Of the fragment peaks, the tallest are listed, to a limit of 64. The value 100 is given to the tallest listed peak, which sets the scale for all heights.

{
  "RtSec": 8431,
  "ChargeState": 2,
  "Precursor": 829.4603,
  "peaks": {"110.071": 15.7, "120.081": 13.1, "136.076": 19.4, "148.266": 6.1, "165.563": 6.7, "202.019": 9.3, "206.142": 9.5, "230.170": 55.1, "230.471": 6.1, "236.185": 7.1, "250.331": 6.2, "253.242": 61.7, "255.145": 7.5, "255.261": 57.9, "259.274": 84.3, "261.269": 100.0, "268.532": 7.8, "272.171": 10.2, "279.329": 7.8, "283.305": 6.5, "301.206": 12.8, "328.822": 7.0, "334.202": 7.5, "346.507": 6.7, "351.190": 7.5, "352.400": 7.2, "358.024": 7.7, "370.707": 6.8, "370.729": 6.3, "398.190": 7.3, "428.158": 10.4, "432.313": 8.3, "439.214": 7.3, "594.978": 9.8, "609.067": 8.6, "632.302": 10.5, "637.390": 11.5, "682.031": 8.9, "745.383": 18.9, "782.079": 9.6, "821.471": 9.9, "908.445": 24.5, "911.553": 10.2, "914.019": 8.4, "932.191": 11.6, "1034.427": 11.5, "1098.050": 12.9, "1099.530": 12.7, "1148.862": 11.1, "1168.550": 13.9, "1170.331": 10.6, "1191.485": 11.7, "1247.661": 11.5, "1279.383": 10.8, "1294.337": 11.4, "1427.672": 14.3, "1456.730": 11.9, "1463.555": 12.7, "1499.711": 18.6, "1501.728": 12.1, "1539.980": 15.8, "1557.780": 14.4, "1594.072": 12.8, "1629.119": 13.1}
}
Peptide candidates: {"(+229.16)-AC(+57.02)NGLYIFNK(+229.16)": "probable, 90%"}
Precursor error: -0.2 ppm
Share of listed intensity explained: 17%
Cleavages seen: 5 of 9
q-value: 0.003
Peak identities:
| m/z | ion |
|---|---|
| 230.170 | whole tag |
| 908.445 | b6 |
| 136.076 | immonium Y |
| 745.383 | b5 |
| 120.081 | immonium F |
| 301.206 | b1 |
| 637.390 | y3 |
| 632.302 | b4 |

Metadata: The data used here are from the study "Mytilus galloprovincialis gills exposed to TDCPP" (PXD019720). organism=Mytilus galloprovincialis. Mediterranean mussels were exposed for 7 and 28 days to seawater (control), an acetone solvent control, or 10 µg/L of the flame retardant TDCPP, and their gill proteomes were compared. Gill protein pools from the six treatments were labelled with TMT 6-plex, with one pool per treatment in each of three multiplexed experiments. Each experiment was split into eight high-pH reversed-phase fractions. Sample details: run type: fraction series; material: gills; mixed conditions: control, solvent control (acetone) and TDCPP 10 µg/L at 7 and 28 days; extract: high pH reversed-phase peptide fraction; fraction: fraction 7. The protease used was trypsin. Data acquired on LTQ Orbitrap Elite.